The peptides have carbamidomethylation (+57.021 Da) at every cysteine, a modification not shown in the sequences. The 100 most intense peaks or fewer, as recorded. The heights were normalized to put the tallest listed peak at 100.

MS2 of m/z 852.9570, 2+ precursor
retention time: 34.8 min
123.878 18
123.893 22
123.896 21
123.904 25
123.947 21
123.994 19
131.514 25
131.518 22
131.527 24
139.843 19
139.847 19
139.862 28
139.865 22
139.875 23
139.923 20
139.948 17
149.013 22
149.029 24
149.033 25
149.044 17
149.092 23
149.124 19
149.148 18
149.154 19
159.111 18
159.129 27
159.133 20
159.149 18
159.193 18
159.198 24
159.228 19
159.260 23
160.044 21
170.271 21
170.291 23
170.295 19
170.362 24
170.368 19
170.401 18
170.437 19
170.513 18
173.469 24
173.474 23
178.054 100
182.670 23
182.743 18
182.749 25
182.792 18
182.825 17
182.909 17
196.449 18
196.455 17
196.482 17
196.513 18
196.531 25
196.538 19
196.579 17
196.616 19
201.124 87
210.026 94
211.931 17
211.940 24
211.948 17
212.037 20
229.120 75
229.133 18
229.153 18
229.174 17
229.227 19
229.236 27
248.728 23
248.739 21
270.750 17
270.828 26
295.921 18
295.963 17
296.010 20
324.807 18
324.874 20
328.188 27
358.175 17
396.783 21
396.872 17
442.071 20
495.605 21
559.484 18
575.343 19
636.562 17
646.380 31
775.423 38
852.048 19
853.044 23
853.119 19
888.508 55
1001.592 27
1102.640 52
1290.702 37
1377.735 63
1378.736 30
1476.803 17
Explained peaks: 201.124 a2; 229.120 b2; 229.153 y2-17; 328.188 b3; 575.343 y5; 646.380 y6; 775.423 y7; 888.508 y8; 1001.592 y9; 1102.640 y10; 1290.702 y12; 1377.735 y13; 1378.736 y13 M+1; 1476.803 y14
Match: DIVSGMTLLEASELVK (99%)
Formula: C74H129N17O26S; Precursor error: -1.2 ppm; Matched intensity: 23%; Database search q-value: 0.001; Protein match: Large ribosomal subunit protein bL12 (rplL, Q1Q129); Specificity: one end was not made by the enzyme; Residues whose order the peaks leave open: D1-I2, G5-M6, S12-K16

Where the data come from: Sample organism: Candidatus Kuenenia stuttgartensis. Sample details: run type: fraction series; strain: CSTR1; material: cell extract; extract: size exclusion fraction F18 (0.5 mL); fraction: F18. Proteolysis was carried out with trypsin. Fragmentation: HCD; instrument: Orbitrap Fusion.